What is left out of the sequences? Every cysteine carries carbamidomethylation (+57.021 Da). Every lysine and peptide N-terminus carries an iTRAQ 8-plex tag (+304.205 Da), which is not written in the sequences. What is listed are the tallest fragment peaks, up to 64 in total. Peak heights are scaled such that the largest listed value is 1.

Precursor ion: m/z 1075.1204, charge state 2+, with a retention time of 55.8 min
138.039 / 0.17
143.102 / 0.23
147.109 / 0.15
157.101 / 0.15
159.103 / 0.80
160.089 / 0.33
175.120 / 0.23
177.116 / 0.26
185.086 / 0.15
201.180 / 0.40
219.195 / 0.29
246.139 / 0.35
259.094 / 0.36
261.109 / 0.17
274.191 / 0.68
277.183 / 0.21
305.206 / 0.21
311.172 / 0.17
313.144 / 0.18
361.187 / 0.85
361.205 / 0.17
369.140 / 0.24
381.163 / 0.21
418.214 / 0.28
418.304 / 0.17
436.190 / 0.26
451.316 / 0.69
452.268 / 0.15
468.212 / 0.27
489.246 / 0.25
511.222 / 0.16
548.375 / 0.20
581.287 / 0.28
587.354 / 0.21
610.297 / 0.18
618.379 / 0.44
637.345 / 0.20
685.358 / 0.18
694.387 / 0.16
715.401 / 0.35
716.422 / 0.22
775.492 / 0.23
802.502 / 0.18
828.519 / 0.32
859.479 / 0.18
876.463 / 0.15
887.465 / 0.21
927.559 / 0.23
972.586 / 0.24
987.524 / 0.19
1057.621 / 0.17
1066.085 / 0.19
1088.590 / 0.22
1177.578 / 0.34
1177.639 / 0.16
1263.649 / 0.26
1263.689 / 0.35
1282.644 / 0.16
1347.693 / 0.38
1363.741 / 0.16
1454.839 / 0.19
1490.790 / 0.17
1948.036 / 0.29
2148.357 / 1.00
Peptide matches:
1. LAEALGLPFEFQAVPSR, probability 0.90
Modified residues: only the fixed ones
Elemental formula: C93[13C]7H157N24[15N]O27
Precursor neutral mass: 2148.226 Da
Residues whose order the peaks leave open: A2-E3, A4-L5, G6-L7, P8-S16
Fragment assignments: 175.12 y1 | 1177.58 y10 | 1347.69 y12 | 418.30 b1 | 618.38 b3 | 802.50 b5 | 972.59 b7 | 637.35 y11-NH3^2+ | 1066.09 parent-H2O^2+

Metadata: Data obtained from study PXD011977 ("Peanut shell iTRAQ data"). The sample material stems from Arachis hypogaea. Sample details: run type: fraction series; material: shell; extract: high-pH reversed-phase peptide fraction; itraq channels: mixed treatment conditions. Cleaved with trypsin. Note that the instrument was TripleTOF 5600.